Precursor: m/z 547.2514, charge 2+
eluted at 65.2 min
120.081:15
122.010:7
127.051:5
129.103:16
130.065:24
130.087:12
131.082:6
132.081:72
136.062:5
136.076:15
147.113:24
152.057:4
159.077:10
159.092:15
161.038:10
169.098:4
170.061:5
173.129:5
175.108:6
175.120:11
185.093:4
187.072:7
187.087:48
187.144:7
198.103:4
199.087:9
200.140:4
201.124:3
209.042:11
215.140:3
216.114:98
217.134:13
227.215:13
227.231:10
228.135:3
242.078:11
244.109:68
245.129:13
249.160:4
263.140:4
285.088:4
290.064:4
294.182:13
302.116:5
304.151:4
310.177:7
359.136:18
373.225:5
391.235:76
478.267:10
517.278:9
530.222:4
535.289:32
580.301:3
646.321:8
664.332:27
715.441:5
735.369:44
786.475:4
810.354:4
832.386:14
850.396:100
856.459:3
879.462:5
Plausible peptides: {"GWDAEGSPFK": "99%"}
Molecular formula: C50H68N12O16; Mass error: +0.6 ppm; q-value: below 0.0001; Residues the ladder does not order: G1-W2
Fragment matches: 147.113 y1+; 294.182 y2+; 391.235 y3+; 478.267 y4+; 535.289 y5+; 664.332 y6+; 735.369 y7+; 850.396 y8+; 244.109 b2+; 359.136 b3+; 129.103 y1-H2O+; 130.087 y1-NH3+; 373.225 y3-H2O+; 517.278 y5-H2O+; 646.321 y6-H2O+; 832.386 y8-H2O+; 216.114 a2+; 159.077 internal DA-CO; 185.093 internal SP; 187.072 internal DA; 217.134 internal PF-CO; 245.129 internal PF; 302.116 internal WD; 120.081 imm F; 159.092 imm W

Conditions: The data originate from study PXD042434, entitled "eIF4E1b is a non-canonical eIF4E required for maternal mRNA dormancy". This one is from Danio rerio. Digestion of the proteins employed trypsin. Fragmentation | HCD.